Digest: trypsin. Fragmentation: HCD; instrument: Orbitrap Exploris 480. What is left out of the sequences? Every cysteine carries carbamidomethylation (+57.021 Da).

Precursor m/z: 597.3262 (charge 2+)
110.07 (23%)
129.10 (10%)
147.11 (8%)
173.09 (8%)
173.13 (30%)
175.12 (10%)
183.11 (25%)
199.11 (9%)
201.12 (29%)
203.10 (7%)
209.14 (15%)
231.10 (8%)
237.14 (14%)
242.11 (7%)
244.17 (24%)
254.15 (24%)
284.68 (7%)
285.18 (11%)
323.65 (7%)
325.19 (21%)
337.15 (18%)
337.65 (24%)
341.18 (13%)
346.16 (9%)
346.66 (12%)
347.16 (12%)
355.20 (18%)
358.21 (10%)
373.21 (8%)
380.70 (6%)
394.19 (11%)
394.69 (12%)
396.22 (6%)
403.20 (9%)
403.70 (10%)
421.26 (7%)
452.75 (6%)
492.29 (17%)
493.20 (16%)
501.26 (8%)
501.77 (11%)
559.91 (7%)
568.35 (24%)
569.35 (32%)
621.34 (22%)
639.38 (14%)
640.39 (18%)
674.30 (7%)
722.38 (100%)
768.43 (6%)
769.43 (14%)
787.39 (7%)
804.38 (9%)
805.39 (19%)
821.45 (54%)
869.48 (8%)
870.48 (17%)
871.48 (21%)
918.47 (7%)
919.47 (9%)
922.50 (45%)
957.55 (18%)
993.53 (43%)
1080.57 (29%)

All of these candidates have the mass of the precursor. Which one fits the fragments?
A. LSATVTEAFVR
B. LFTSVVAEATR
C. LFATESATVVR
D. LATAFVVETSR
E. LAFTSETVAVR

Answer: A (LSATVTEAFVR). A count of matched b and y ions gives 11 for A, 3 for B, 2 for C, 2 for D and 2 for E.

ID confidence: good, 90%
Ion assignments: y1 (175.12); y3 (421.26); y4 (492.29); y5 (621.34); y6 (722.38); y7 (821.45); y8 (922.50); y9 (993.53); y10 (1080.57); b2 (201.12); b4 (373.21); y8-H2O²⁺ (452.75); b2-H2O (183.11); b3-H2O (254.15); b4-H2O (355.20); a2 (173.13); a3 (244.17); int AT (173.09); int TE-CO (203.10); int TE (231.10)